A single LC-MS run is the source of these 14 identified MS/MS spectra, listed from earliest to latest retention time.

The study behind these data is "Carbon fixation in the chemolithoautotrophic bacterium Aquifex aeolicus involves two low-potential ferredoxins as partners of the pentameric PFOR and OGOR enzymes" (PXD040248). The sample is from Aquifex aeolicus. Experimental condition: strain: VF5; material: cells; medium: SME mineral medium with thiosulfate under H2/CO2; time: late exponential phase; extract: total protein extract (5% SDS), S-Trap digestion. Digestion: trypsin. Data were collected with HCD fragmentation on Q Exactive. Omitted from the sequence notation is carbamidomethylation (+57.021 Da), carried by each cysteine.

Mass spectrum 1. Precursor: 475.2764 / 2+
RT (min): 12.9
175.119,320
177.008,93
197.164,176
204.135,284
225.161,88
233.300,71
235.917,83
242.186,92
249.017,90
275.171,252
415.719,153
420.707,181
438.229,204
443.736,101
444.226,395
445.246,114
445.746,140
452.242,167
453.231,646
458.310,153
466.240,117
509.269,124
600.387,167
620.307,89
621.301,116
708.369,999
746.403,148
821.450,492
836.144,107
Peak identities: {"y2": 204.135, "y3": 275.171, "y4": 438.229, "y5": 509.269, "y7": 708.369, "y8": 821.450, "b2": 242.186, "y6-17": 620.307, "b2-17": 225.161}
Plausible peptides:
  KIAQAYAGK | secure

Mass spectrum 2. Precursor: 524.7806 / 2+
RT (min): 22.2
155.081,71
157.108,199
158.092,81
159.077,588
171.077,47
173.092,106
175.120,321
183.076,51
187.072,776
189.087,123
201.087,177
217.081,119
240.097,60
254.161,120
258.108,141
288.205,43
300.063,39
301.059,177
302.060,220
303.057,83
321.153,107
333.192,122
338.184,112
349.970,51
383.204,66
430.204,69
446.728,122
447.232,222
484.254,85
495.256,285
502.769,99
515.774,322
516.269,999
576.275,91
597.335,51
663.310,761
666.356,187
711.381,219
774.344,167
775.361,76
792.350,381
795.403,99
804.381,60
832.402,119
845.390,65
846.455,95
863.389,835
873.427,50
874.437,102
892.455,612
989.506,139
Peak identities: {"y1": 175.120, "y2": 338.184, "y5": 666.356, "y6": 795.403, "y7": 892.455, "y7^2+": 446.728, "b2": 254.161, "b3": 383.204, "b4": 484.254, "b5": 597.335, "b6": 711.381, "b7": 874.437, "y1-18": 157.108, "y1-17": 158.092, "y2-17": 321.153, "p-18^2+": 515.774, "p-17^2+": 516.269}
Plausible peptides:
  RPETLNYR | secure
Likely also present: GEAESENWK, charge 2, m/z 525.23; its peaks: b2 187.072, b3 258.108, y2 333.192, y4 576.275, y5 663.310, y6 792.350, y7 863.389

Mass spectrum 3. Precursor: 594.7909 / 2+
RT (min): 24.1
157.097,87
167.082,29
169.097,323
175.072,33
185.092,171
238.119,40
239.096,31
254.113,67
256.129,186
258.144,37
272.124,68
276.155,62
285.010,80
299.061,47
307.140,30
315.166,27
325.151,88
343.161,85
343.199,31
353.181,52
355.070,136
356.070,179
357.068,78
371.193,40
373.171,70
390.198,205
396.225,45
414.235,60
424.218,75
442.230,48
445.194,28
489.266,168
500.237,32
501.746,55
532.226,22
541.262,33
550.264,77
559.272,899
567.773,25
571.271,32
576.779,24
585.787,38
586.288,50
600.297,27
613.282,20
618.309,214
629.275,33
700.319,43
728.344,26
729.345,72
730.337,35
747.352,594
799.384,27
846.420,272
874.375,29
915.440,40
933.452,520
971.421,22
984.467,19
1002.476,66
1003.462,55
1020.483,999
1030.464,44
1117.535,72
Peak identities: {"y2": 276.155, "y3": 390.198, "y4": 489.266, "y5": 618.309, "y6": 747.352, "y7": 846.420, "y8": 933.452, "y9": 1020.483, "y10": 1117.535, "y10^2+": 559.272, "b2": 169.097, "b3": 256.129, "b4": 343.161, "b5": 442.230, "b6": 571.271, "b7": 700.319, "b8": 799.384, "y2-18": 258.144, "y3-17": 373.171, "y5-18": 600.297, "y6-18": 729.345, "y8-18": 915.440, "y9-18": 1002.476, "y9-17": 1003.462, "y10-18^2+": 550.264, "b3-18": 238.119, "b4-18": 325.151, "b5-18": 424.218, "a4": 315.166, "a5": 414.235, "p-18^2+": 585.787, "int. PS-28": 157.097, "int. PS-18": 167.082, "int. SS": 175.072, "int. PS": 185.092, "int. PSS-18": 254.113, "int. PSS": 272.124, "int. PSSV": 371.193, "int. SVEE": 445.194, "int. PSSVE": 500.237, "int. PSSVEE": 629.275, "p-18^2+ M+1": 586.288}
Plausible peptides:
  APSSVEEVNEK | secure

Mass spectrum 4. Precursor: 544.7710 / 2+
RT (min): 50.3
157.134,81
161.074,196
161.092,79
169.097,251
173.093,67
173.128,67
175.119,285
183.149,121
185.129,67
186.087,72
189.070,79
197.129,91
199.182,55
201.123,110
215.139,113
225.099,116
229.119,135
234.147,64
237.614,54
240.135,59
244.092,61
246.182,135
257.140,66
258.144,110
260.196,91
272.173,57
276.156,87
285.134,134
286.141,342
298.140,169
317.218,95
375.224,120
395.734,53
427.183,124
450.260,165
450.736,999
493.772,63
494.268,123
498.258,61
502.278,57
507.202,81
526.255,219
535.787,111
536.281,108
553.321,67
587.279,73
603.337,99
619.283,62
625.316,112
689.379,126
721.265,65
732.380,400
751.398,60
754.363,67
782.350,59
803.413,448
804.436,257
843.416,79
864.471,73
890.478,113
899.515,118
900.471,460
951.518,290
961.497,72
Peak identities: {"y2": 276.156, "y3": 375.224, "y5": 603.337, "y6": 732.380, "y7": 803.413, "y8": 900.471, "y8^2+": 450.736, "b2": 189.070, "y2-18": 258.144, "a2": 161.074, "int. PAE": 298.140, "int. PAEE": 427.183, "int. PAEEV": 526.255}
Plausible peptides:
  GMPAEEVVEK | probable

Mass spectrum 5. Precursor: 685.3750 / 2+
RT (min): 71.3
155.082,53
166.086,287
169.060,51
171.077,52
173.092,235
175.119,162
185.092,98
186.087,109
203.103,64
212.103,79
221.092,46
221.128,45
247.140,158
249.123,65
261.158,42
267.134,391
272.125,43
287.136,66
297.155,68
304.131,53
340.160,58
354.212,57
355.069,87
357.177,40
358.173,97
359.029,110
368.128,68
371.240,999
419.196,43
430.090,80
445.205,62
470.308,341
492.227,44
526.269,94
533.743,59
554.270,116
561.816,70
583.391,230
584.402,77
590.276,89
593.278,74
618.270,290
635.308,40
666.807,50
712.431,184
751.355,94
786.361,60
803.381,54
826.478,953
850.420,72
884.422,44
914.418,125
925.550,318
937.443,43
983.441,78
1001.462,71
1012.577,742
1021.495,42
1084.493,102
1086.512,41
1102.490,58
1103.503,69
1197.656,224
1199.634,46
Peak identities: {"y1": 175.119, "y3": 371.240, "y4": 470.308, "y5": 583.391, "y6": 712.431, "y7": 826.478, "y8": 925.550, "y9": 1012.577, "y11": 1197.656, "b2": 173.092, "b4": 358.173, "b5": 445.205, "y3-17": 354.212, "y10-18^2+": 561.816, "b2-18": 155.082, "b3-18": 212.103, "b4-18": 340.160, "b6-18": 526.269, "int. GQ": 186.087, "int. TGQ": 287.136, "int. NEI": 357.177}
Plausible peptides:
  ATGQSVNEIVPVR | secure

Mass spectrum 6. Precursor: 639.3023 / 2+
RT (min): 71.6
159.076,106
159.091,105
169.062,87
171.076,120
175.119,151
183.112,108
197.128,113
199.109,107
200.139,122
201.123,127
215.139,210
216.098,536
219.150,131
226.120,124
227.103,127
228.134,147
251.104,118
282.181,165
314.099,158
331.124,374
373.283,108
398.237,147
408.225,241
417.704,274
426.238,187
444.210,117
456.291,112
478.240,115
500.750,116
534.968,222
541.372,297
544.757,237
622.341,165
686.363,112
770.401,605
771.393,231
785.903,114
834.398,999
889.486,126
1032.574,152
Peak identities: {"y1": 175.119, "y4": 478.240, "y7": 834.398, "y7^2+": 417.704, "b2": 216.098, "b3": 331.124, "b4": 444.210, "y7-64": 770.401, "b3-17": 314.099}
Plausible peptides:
  NTDLPQMM(+15.99)VGR | probable
  NTDLPQM(+15.99)MVGR | outside chance

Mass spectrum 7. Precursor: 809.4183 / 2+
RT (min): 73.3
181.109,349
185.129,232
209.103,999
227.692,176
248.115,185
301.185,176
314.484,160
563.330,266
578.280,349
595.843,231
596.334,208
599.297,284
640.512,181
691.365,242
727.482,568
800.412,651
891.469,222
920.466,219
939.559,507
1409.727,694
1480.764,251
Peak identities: {"y6": 578.280, "y7": 691.365, "y9": 920.466, "y14": 1409.727, "y15": 1480.764, "b2": 209.103, "b6": 599.297, "b3-18": 248.115, "a2": 181.109, "p-18^2+": 800.412}
Plausible peptides:
  HAGGYLVQTLGGTSEK | probable

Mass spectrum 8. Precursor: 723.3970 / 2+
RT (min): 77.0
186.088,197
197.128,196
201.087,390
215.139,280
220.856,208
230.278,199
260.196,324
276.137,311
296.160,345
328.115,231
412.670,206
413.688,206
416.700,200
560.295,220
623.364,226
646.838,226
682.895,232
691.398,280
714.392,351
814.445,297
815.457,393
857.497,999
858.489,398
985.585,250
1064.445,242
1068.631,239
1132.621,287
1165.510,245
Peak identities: {"y2": 260.196, "y7": 857.497, "y8": 985.585, "y9": 1132.621, "y10^2+": 623.364, "b2": 201.087, "b3-18": 296.160, "p-64^2+": 691.398, "p-18^2+": 714.392}
Plausible peptides:
  EAIM(+15.99)KPQLMQLK | probable

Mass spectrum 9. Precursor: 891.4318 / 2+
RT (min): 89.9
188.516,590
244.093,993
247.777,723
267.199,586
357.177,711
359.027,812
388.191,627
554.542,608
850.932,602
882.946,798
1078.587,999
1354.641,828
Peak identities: {"y10": 1078.587, "y12": 1354.641, "b2": 244.093, "b3": 357.177}
Plausible peptides:
  QDIAEM(+15.99)TGTTVETTIR | probable

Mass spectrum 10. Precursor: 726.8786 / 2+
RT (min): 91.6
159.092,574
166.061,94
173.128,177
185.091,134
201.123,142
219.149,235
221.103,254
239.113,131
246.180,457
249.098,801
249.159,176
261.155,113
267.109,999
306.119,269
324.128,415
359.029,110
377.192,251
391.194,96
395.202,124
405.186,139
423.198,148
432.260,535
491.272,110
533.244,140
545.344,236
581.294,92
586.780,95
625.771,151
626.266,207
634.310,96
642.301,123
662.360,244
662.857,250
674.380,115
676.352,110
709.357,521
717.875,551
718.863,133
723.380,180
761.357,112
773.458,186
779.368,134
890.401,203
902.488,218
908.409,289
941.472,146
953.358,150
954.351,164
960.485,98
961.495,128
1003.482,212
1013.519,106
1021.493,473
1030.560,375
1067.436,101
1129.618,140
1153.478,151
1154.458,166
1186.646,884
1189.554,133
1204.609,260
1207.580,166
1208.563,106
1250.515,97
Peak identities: {"y2": 246.180, "y3": 432.260, "y4": 545.344, "y5": 674.380, "y6": 773.458, "y7": 902.488, "y8": 1030.560, "y9": 1129.618, "y10": 1186.646, "y11^2+": 662.360, "b2": 267.109, "b3": 324.128, "b4": 423.198, "b7": 779.368, "b8": 908.409, "b9": 1021.493, "b10": 1207.580, "y8-17": 1013.519, "b2-18": 249.098, "b3-18": 306.119, "b4-18": 405.186, "b5-18": 533.244, "b7-18": 761.357, "b8-18": 890.401, "b9-18": 1003.482, "b10-18": 1189.554, "a2": 239.113, "a4": 395.202, "p-18^2+": 717.875, "immonium W": 159.092, "y11^2+ M+1": 662.857}
Plausible peptides:
  EHGVQEVEIWVK | secure

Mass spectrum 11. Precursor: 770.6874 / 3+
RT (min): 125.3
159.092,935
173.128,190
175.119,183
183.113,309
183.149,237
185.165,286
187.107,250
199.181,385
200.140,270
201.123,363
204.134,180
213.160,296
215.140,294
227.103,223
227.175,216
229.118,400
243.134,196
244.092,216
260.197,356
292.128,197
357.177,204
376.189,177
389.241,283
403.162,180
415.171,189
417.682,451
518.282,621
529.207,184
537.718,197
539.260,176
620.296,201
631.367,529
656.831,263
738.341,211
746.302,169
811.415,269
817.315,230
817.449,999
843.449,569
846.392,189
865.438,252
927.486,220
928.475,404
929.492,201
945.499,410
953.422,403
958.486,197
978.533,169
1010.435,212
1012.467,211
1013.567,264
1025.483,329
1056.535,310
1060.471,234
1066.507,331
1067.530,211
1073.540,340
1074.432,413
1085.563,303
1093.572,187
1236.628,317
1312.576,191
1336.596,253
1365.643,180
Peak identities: {"y2": 260.197, "y3": 389.241, "y4": 518.282, "y5": 631.367, "y6": 817.449, "y7": 945.499, "y9": 1236.628, "y10": 1365.643, "b3": 415.171, "b6": 746.302, "b7": 817.315, "b9": 1074.432, "b9^2+": 537.718, "y7-18": 927.486, "y7-17": 928.475, "y8-17": 1056.535, "b9-64": 1010.435, "b9-17^2+": 529.207, "int. PSM(+15.99)A": 403.162, "immonium W": 159.092}
Plausible peptides:
  YNHPSM(+15.99)AQEYQQWIEELK | secure

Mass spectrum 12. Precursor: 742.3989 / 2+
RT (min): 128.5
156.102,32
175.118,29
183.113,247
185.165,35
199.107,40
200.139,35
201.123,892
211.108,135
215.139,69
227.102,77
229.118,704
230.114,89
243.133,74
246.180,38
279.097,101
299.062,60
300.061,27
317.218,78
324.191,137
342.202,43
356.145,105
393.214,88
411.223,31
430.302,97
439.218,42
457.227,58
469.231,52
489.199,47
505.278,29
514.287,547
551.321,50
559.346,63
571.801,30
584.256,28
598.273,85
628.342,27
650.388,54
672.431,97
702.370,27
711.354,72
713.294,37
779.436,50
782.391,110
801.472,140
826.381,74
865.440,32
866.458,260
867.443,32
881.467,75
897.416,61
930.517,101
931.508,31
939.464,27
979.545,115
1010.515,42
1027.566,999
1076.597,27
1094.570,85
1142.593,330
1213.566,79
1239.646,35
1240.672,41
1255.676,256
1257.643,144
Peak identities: {"y2": 246.180, "y3": 317.218, "y4": 430.302, "y5": 559.346, "y6": 672.431, "y7": 801.472, "y8": 930.517, "y9": 1027.566, "y9^2+": 514.287, "y10": 1142.593, "y10^2+": 571.801, "y11": 1255.676, "y11^2+": 628.342, "b2": 229.118, "b3": 342.202, "b4": 457.227, "y9-18^2+": 505.278, "b2-18": 211.108, "b3-18": 324.191, "b4-18": 439.218, "a2": 201.123, "int. PE-28": 199.107, "int. EL-28": 215.139, "int. PE": 227.102, "int. EL": 243.133, "int. PEE": 356.145, "int. PEEL": 469.231, "int. PEELE": 598.273, "int. PEELEL": 711.354}
Plausible peptides:
  EVLDPEELELAVK | secure
Likely also present: EVYDISEVGFSIK, charge 2, m/z 743.37; its peaks: y5 551.321, y6 650.388, y8 866.458, y9 979.545, y10 1094.570, y11 1257.643

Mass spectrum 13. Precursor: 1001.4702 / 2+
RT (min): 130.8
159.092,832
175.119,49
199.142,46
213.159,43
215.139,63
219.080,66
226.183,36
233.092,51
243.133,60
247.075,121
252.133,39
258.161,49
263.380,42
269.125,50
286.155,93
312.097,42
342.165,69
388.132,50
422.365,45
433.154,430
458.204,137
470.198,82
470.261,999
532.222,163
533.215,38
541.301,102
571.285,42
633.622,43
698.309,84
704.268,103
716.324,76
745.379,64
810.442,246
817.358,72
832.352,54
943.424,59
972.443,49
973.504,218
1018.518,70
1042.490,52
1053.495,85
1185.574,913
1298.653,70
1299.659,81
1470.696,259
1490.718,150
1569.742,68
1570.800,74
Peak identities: {"y4": 470.261, "y5": 541.301, "y8": 810.442, "y9": 973.504, "y11": 1185.574, "y12": 1298.653, "y14": 1470.696, "b2": 247.075, "b3": 433.154, "b4": 532.222, "b6": 704.268, "b7": 817.358, "a2": 219.080, "int. WV-28": 258.161, "int. WV": 286.155, "int. WVGD": 458.204, "immonium W": 159.092, "y12 M+1": 1299.659}
Plausible peptides:
  DMWVGDIPDYPATAPPEK | secure

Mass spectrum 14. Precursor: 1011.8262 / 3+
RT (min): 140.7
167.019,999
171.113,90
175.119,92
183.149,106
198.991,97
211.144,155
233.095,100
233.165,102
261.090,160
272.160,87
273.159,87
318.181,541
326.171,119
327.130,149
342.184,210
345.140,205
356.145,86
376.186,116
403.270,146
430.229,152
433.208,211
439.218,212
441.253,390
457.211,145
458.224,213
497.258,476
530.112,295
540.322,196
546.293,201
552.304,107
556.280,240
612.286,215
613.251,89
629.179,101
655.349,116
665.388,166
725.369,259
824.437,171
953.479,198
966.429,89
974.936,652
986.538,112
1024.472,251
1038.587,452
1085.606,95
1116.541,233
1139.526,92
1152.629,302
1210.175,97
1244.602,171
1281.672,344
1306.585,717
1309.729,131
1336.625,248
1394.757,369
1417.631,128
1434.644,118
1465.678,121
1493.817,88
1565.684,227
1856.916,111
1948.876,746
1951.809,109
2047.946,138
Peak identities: {"y1": 175.119, "y4": 497.258, "y5": 612.286, "y6": 725.369, "y7": 824.437, "y8": 953.479, "y9": 1116.541, "y11": 1336.625, "y12": 1465.678, "y16": 1948.876, "y16^2+": 974.936, "y17": 2047.946, "y17^2+": 1024.472, "y19^2+": 1139.526, "y21^2+": 1244.602, "b2": 171.113, "b3": 318.181, "b5": 546.293, "b9": 986.538, "b10": 1085.606, "y16-17^2+": 966.429, "int. IDP": 326.171, "int. PIM": 342.184, "int. PEE": 356.145, "int. FID": 376.186, "int. GFID": 433.208, "int. PIMV": 441.253, "int. DPIM": 457.211, "int. PIMVV": 540.322}
Plausible peptides:
  LGFIDPIMVVPEEQEGYYEVIDGQHR | secure